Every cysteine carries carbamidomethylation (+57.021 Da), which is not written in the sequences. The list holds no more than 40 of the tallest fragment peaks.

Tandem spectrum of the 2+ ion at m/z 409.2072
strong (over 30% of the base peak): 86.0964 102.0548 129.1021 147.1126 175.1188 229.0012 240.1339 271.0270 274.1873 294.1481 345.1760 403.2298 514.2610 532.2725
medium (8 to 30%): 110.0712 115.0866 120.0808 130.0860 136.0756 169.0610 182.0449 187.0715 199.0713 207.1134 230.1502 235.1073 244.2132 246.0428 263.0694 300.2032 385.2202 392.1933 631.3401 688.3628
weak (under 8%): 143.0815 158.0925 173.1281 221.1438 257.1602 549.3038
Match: EGVEEVR [high, 99%]
Modified residues: none | Calculated monoisotopic mass: 816.3977 Da | Precursor error: +2.6 ppm | Share of listed intensity explained: 42% | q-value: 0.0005 | Precursor neutral mass: 816.400 Da
Peaks accounted for: 175.12 -> y1, 274.19 -> y2, 403.23 -> y3, 532.27 -> y4, 631.34 -> y5, 688.36 -> y6, 187.07 -> b2, 158.09 -> y1-NH3, 257.16 -> y2-NH3, 385.22 -> y3-H2O, 514.26 -> y4-H2O, 169.06 -> b2-H2O, 102.05 -> a1

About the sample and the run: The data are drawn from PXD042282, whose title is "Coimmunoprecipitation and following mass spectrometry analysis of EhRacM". Source organism: Entamoeba histolytica HM-1:IMSS. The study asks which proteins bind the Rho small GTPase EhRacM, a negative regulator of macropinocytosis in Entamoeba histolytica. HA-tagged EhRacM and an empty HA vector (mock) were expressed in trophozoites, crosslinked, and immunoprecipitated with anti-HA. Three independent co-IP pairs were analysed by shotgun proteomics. The sample: strain: HM-1:IMSS; material: trophozoites; genotype: HA-EhRacM overexpression; treatment: DSP crosslinking; medium: BIS medium; extract: anti-HA co-immunoprecipitation eluate. Digestion of the proteins employed trypsin. Instrument | Orbitrap Fusion Lumos.